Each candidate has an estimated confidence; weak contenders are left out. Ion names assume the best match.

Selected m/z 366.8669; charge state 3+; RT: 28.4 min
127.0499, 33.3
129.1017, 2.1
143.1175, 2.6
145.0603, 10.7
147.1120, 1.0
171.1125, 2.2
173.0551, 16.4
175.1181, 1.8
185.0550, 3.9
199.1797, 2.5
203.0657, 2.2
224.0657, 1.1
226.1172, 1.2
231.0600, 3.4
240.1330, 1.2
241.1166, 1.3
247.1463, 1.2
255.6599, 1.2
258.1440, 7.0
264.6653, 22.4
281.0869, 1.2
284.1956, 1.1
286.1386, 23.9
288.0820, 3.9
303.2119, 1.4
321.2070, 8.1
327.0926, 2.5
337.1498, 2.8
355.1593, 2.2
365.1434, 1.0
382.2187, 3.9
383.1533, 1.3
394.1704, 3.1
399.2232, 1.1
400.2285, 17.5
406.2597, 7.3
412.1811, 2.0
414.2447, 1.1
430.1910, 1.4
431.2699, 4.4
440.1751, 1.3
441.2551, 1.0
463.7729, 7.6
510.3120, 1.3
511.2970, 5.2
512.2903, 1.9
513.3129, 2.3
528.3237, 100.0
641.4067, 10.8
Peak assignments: 129.1017 (y1-H2O+), 143.1175 (int(GL-CO)), 145.0603 (a2+), 147.1120 (y1+), 171.1125 (int(GL)), 173.0551 (b2+), 203.0657 (int(DN[+0.9840]-CO)), 226.1172 (int(PQ)), 231.0600 (int(DN[+0.9840])), 264.6653 (y4++), 284.1956 (int(GLI)), 286.1386 (int(N[+0.9840]GL)), 288.0820 (b3+), 303.2119 (y2+), 321.2070 (y5++), 327.0926 (b4-H2O+), 382.2187 (int(PQR)), 399.2232 (int(N[+0.9840]GLI)), 406.2597 (y7++), 414.2447 (y3-NH3+), 431.2699 (y3+), 440.1751 (b5-H2O+), 463.7729 (y8++), 510.3120 (y4-H2O+), 511.2970 (y4-NH3+), 528.3237 (y4+), 641.4067 (y5+)
Top candidate: GDN[+0.9840]GLIPQRK 99%
PTMs: deamidation on N3
Chemical formula: C46H79N15O16
Monoisotopic mass: 1097.5829 Da
Matched intensity: 73%
Cleavages seen: 7 of 9
Observed mass: 1097.579 Da
Residues whose order the peaks leave open: G1-D2, G4-L5

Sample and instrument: The sample was obtained from Homo sapiens. Ions fragmented via HCD.